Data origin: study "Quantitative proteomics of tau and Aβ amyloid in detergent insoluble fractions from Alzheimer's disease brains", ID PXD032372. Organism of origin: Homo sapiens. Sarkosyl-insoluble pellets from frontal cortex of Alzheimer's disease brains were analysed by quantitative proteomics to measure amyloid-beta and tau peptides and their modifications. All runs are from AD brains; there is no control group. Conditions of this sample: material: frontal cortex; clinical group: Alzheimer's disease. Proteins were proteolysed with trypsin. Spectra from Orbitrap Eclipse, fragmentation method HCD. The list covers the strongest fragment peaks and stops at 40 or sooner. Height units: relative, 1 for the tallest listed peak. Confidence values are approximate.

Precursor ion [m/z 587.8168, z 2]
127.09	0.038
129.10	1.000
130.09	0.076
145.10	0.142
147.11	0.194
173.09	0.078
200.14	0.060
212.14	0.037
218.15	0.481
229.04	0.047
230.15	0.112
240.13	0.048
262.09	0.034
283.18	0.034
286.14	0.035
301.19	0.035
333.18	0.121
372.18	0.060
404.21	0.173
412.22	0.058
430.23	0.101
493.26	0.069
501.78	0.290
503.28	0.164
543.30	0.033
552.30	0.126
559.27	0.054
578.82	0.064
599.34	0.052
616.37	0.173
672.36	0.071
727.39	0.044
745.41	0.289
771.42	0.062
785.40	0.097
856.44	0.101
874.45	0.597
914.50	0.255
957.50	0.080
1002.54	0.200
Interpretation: ATKEELVADAK [high]
PTMs: none | Elemental formula: C50H87N13O19 | Monoisotopic mass: 1173.6241 Da | Mass error: -4.3 ppm | Share of listed intensity explained: 91% | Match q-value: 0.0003 | Protein's organism: Homo sapiens | Cleavage: one end was not made by the enzyme | Residues whose order the peaks leave open: none
Labelled peaks: 129.10 is y1-H2O, 874.45 is y8, 218.15 is y2, 501.78 is y9^2+, 745.41 is y7, 1002.54 is y9, 147.11 is y1, 404.21 is y4, 616.37 is y6, 503.28 is y5, 145.10 is a2, 552.30 is y10^2+, 333.18 is y3, 230.15 is internal-TK, 856.44 is y8-H2O, 430.23 is b4, 957.50 is b9, 173.09 is b2, 130.09 is y1-NH3, 672.36 is b6, 493.26 is y9-NH3^2+, 578.82 is p-H2O^2+, 771.42 is b7, 200.14 is y2-H2O, 372.18 is internal-EEL, 412.22 is b4-H2O, 559.27 is b5, 599.34 is y6-NH3, 727.39 is y7-H2O, 212.14 is internal-TK-H2O, 301.19 is b3, 286.14 is internal-VAD, 283.18 is b3-H2O, 543.30 is y10-H2O^2+